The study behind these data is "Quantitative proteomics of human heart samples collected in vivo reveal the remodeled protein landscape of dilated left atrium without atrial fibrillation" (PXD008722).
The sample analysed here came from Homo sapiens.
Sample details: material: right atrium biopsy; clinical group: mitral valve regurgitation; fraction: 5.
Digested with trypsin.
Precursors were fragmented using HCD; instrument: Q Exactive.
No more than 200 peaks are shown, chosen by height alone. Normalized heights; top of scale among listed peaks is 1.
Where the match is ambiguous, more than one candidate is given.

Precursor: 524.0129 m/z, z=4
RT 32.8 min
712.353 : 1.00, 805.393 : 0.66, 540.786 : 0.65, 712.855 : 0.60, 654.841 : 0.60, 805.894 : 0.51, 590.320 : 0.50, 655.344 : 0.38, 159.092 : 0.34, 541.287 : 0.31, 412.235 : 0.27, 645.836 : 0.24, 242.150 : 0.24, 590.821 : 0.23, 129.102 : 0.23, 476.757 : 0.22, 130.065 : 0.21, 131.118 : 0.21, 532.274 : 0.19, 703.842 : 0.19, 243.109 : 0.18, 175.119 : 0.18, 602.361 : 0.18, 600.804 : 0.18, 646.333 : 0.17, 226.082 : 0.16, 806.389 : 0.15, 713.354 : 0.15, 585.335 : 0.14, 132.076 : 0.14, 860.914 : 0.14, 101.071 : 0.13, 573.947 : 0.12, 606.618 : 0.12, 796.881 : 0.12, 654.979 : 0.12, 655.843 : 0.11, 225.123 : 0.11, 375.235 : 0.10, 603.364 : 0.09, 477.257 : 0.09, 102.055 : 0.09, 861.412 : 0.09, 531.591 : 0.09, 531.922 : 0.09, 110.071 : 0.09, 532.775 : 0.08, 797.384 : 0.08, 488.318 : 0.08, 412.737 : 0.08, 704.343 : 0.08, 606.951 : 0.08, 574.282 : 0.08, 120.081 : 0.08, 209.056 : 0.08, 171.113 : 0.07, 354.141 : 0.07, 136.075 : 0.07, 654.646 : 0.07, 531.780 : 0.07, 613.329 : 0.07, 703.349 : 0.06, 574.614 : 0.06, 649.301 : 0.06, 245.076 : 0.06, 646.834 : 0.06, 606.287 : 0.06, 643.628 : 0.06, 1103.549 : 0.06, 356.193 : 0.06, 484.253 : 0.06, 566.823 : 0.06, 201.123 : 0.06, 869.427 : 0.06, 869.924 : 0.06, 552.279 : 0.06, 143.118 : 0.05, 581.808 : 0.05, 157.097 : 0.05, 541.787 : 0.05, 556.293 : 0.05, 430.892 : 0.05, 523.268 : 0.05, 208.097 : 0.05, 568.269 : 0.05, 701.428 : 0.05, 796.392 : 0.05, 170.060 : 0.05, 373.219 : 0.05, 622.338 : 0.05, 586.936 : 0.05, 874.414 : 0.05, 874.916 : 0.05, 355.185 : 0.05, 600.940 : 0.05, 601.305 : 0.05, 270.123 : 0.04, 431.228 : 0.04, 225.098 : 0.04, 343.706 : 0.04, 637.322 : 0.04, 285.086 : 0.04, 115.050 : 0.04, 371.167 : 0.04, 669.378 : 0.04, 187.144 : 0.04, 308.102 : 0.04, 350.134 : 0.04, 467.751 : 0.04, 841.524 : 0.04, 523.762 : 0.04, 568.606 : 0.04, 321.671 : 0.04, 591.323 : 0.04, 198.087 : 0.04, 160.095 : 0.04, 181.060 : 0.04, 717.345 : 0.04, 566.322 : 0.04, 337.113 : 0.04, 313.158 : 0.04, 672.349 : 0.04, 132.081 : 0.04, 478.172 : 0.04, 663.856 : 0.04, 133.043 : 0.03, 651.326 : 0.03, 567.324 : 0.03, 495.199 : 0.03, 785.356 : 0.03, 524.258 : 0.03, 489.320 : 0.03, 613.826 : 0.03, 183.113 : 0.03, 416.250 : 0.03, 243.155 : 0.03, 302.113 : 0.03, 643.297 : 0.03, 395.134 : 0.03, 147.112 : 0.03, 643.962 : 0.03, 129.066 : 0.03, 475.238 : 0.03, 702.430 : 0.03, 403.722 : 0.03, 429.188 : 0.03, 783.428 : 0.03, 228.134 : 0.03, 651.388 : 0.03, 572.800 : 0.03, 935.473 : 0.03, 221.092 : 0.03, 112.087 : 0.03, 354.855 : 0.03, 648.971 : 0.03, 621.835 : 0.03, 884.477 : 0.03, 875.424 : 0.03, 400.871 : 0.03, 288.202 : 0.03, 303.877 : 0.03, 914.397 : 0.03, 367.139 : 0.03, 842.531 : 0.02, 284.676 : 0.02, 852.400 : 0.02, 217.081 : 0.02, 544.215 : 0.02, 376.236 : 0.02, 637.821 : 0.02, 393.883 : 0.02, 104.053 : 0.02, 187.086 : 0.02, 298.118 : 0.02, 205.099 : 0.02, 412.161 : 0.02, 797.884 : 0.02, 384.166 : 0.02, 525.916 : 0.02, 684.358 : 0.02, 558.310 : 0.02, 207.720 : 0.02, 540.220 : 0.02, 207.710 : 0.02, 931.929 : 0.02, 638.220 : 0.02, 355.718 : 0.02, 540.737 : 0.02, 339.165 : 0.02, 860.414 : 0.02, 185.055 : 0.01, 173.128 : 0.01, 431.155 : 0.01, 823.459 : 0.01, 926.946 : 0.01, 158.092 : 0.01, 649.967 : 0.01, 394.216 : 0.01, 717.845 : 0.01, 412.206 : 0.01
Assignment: IQNQWDEVQEHLQNRR [secure]
Mods: none; Molecular formula: C88H137N31O29; Error: +1.3 ppm; Share of listed intensity explained: 62%; Organism: Homo sapiens; Neutral mass: 2092.022 Da
Matched peaks: y11++ = 712.35, y12++ = 805.39, y8++ = 540.79, y11++ 13C = 712.86, y10++ = 654.84, y12++ 13C = 805.89, y9++ = 590.32, y10++ 13C = 655.34, immonium W = 159.09, y8++ 13C = 541.29, y6++ = 412.24, y10-H2O++ = 645.84, b2 = 242.15, y9++ 13C = 590.82, y7++ = 476.76, y8-NH3++ = 532.27, y11-NH3++ = 703.84, QN internal = 243.11, y1 = 175.12, y10-H2O++ 13C = 646.33, y12++ 13C2 = 806.39, y11++ 13C2 = 713.35, y13-NH3++ = 860.91, immonium Q = 101.07, y12-NH3++ = 796.88, y10++ 13C2 = 655.84, b2-NH3 = 225.12, y7++ 13C = 477.26, immonium E = 102.06, y13-NH3++ 13C = 861.41, immonium H = 110.07, y8-NH3++ 13C = 532.78, y12-NH3++ 13C = 797.38, y6++ 13C = 412.74, y11-NH3++ 13C = 704.34, y8-H2O++ = 531.78, y11-H2O++ = 703.35, DE internal = 245.08, y10-H2O++ 13C2 = 646.83, b3 = 356.19, b4 = 484.25, y13++ = 869.43, y13++ 13C = 869.92, y9-NH3++ = 581.81, y8++ 13C2 = 541.79, y4-NH3 = 556.29, y12-H2O++ = 796.39, y5++ = 343.71, QNQ internal = 371.17, y5-NH3 = 669.38, y7-H2O++ = 467.75, y9++ 13C2 = 591.32, immonium W 13C = 160.10, b6 = 785.36, b2 13C = 243.16, WD internal = 302.11, y11+++ = 475.24, y6-NH3++ = 403.72, NQW internal = 429.19, VQ internal = 228.13, y7-NH3 = 935.47, immonium R-NH3 = 112.09, b7 = 914.40, DE-CO internal = 217.08, NQWD internal = 544.22, y9+++ = 393.88, y12-NH3++ 13C2 = 797.88, b3-NH3 = 339.17, y13-H2O++ = 860.41, WDE internal = 431.16, y6 = 823.46, y1-NH3 = 158.09, y9+++ 13C = 394.22
Another precursor seems to contribute: KISSPTGSKDLQM(+15.99)VNISLR [z=4] - y2 = 288.20, y3 = 375.24, b4 = 416.25, y4 = 488.32, y5 = 602.36, y6 = 701.43